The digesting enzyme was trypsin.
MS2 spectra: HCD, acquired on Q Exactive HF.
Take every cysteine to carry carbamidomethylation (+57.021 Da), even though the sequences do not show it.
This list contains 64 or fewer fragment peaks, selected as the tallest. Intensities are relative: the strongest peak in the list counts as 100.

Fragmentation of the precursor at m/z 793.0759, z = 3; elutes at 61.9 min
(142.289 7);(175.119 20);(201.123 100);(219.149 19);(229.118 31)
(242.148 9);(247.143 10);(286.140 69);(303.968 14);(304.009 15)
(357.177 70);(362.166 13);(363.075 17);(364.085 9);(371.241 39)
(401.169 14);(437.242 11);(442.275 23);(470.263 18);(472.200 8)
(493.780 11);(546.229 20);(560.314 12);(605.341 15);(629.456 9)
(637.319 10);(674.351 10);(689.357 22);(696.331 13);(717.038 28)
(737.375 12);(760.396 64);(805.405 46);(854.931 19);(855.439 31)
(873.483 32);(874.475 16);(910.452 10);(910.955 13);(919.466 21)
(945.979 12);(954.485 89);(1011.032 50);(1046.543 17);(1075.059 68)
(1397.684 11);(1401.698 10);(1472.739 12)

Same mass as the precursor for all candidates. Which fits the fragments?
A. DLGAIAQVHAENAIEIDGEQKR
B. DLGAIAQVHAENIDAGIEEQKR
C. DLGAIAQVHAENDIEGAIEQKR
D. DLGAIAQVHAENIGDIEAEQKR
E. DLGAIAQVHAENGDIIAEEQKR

E - DLGAIAQVHAENGDIIAEEQKR. The b and y ion matches total 14 for A, 15 for B, 14 for C, 17 for D and 20 for E.

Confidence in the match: almost certain
Matched peaks: y1 = 175.119 | a2 = 201.123 | b2 = 229.118 | int LGA = 242.148 | b3 = 286.140 | b4 = 357.177 | y7²⁺ = 437.242 | b5 = 470.263 | y8²⁺ = 493.780 | y4 = 560.314 | y5 = 689.357 | b14²⁺ = 696.331 | y20³⁺ = 717.038 | y6 = 760.396 | y14²⁺ = 805.405 | y15²⁺ = 854.931 | y15²⁺ 13C = 855.439 | y7 = 873.483 | y16-NH3²⁺ = 910.452 | y16-NH3²⁺ 13C = 910.955 | y17-NH3²⁺ = 945.979 | y17²⁺ = 954.485 | y18²⁺ = 1011.032 | y19²⁺ = 1046.543 | y20²⁺ = 1075.059 | y12 = 1401.698 | y13 = 1472.739